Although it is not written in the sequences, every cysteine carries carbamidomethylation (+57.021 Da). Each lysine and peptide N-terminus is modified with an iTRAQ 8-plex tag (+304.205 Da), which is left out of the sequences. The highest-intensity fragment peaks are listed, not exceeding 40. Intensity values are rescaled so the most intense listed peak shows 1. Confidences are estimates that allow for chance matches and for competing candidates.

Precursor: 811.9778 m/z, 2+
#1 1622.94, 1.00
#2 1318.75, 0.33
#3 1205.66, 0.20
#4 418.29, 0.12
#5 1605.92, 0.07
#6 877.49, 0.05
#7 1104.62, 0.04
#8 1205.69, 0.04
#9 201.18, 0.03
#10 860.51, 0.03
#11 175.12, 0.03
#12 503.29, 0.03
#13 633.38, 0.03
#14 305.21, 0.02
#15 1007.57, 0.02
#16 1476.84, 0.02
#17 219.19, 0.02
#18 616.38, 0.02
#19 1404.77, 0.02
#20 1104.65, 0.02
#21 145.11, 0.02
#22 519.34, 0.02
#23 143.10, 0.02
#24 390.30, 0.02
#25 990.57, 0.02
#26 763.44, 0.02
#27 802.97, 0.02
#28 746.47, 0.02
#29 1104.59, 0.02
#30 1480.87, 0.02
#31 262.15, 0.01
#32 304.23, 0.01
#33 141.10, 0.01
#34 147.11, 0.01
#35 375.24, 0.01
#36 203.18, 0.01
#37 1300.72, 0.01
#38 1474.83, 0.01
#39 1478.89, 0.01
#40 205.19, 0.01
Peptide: LTNLNFLQISR - very high, 99%
Modified residues: only the fixed ones | Precursor error: -3.0 ppm | Intensity explained: 70% | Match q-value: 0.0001 | Taxon: Arachis hypogaea | Order not fixed by the main ion series: none
Explained peaks: y(1) = 175.12, y(2) = 262.15, y(3) = 375.24, y(4) = 503.29, y(5) = 616.38, y(6) = 763.44, y(7) = 877.49, y(8) = 990.57, y(9) = 1104.62, y(10) = 1205.66, b(1) = 418.29, b(2) = 519.34, b(3) = 633.38, b(4) = 746.47, b(5) = 860.51, b(6) = 1007.57, a(1) = 390.30, prec-H2O²⁺ = 802.97, prec = 1622.94, cleaved tag = 305.21

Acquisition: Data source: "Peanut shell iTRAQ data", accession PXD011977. Species of origin: Arachis hypogaea. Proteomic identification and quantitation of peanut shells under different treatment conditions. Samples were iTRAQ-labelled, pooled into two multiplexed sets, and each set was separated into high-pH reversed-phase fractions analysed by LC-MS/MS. Conditions of this sample: run type: fraction series; material: shell; extract: high-pH reversed-phase peptide fraction; itraq channels: mixed treatment conditions. The protein sample was treated with trypsin for digestion. Data acquired on TripleTOF 5600.